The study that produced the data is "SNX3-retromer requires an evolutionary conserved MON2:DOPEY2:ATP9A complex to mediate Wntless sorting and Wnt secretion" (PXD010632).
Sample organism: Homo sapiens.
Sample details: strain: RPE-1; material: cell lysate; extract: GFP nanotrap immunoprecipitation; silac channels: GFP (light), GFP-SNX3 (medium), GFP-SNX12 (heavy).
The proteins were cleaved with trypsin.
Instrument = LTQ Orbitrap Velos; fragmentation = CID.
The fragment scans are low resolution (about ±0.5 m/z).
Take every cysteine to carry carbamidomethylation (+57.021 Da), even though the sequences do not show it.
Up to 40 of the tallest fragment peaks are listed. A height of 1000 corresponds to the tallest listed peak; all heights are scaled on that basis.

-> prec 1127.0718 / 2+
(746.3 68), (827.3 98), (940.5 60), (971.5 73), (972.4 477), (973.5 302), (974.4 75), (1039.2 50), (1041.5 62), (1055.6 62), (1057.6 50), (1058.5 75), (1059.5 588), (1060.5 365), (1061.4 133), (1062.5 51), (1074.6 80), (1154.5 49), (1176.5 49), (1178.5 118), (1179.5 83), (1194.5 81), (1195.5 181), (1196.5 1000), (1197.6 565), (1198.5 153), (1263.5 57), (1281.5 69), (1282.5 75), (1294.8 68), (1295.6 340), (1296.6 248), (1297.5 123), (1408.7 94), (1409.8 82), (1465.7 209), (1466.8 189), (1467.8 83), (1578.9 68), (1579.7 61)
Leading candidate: EASEEELGLVHSPEYVSLVR(+10.01)
Probability correct: 0.90
Runners-up: none
Calculated monoisotopic mass: 2252.1200 Da
Precursor error: +4.0 ppm
Matched intensity: 80%
Bond coverage: 8 of 19
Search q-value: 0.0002
Source protein: Polyamine deacetylase HDAC10 (HDAC10, Q969S8)
Location: 54-73
Organism: Homo sapiens
Precursor neutral mass: 2252.129 Da
Order not shown by the fragments: E1-E6, P13-E14, Y15-R20
Peak identities: 746.3 y6, 972.4 y8, 1059.5 y9, 1196.5 y10, 1295.6 y11, 1408.7 y12, 1465.7 y13, 1578.9 y14, 1057.6 b10, 1194.5 b11, 1281.5 b12, 1041.5 y9-H2O, 1178.5 y10-H2O, 827.3 b8-H2O, 940.5 b9-H2O, 1176.5 b11-H2O, 1263.5 b12-H2O, 973.5 y8 isotope, 1060.5 y9 isotope, 1179.5 y10-H2O isotope, 1197.6 y10 isotope, 1296.6 y11 isotope, 1409.8 y12 isotope, 1466.8 y13 isotope, 1579.7 y14 isotope